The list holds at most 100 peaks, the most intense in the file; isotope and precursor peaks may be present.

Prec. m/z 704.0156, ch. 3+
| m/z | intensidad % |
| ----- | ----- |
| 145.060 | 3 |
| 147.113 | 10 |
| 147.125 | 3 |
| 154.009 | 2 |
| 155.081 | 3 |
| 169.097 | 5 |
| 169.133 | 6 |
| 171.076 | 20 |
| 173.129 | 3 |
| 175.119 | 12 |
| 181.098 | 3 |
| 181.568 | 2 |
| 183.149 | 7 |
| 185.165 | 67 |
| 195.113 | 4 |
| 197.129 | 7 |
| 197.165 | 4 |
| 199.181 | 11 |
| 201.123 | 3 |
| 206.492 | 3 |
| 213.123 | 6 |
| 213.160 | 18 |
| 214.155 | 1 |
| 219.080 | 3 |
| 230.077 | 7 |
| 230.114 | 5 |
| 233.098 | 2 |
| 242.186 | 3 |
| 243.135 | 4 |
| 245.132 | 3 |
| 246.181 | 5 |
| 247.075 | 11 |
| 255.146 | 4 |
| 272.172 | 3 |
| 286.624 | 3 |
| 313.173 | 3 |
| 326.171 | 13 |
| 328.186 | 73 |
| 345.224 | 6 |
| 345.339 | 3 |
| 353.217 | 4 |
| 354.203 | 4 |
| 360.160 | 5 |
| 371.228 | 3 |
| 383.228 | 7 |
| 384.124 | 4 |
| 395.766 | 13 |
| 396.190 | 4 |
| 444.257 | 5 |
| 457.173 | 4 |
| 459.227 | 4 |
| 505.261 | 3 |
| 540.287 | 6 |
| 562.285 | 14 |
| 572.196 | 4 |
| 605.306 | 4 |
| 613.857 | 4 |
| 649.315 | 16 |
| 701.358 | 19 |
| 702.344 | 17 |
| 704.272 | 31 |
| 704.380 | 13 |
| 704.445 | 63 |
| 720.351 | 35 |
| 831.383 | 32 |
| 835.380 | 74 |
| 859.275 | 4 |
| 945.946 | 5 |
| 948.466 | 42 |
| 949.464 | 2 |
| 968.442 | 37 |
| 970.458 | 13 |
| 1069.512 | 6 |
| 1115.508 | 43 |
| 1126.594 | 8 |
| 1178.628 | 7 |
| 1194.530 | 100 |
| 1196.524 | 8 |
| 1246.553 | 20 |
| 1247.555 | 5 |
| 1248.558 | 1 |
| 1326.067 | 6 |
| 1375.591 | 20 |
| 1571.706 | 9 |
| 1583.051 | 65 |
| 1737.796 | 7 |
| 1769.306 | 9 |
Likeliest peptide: KIEPAPVEMFHEEETAPR (confidence 99%)
Modified residues: none; Elemental formula: C93H144N24O30S; Precursor mass error: +2.3 ppm; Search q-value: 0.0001; Order taken from the database: K1-I2, P4-A5, P6-V7, T15-A16
Peak labels:
- 175.119: y1
- 242.186: b2
- 255.146: y2-NH3
- 272.172: y2
- 326.171: int PVE
- 353.217: b3-H2O
- 354.203: b3-NH3
- 360.160: int VEM
- 371.228: b3
- 444.257: y4
- 702.344: y6
- 831.383: y7
- 968.442: y8
- 1115.508: y9
- 1246.553: y10
- 1247.555: y10 13C
- 1248.558: y10 13C2
- 1375.591: y11
- 1571.706: y13

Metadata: The sample material stems from Schistosoma mansoni. Experimental condition: material: esophageal fragment; time: adult, 45 days after mouse infection. Cleaved with trypsin.